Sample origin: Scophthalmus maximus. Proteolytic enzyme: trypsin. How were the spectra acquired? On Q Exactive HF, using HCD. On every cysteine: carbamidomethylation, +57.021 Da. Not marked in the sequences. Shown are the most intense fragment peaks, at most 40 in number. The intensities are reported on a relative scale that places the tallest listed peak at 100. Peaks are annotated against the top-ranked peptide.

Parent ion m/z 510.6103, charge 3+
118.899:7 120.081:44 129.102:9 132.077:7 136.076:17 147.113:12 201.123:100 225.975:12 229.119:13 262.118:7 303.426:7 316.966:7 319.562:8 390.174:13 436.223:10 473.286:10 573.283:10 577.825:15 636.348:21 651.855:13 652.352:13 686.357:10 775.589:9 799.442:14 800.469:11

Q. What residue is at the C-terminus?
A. Lysine, i.e. K.

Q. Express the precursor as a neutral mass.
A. 1528.809 Da. Working: subtract the proton mass 1.00728 from the m/z, then multiply by 3.

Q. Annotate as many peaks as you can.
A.
147.113  y1+ +K
436.223  y4+ +AAM(ox)
573.283  y5+ +H
686.357  y6+ +I
799.442  y7+ +L
577.825  y10++ +NQL
229.119  b2+ +DI
129.102  y1-H2O+
201.123  a2+
262.118  internal FN
120.081  Imm-F

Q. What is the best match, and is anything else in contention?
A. DIFNQLLIHAAM(ox)K (99%)

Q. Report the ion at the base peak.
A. Ion a2+ is the peak at m/z 201.123: the first 2 residues (DI), charge 1+, minus CO.

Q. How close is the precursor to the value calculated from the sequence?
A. Referenced to the computed m/z of 510.6097, the error is +1.2 ppm.

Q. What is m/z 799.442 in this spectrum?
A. m/z 799.442, ion y7+, the last 7 residues (LIHAAMK), charge 1+.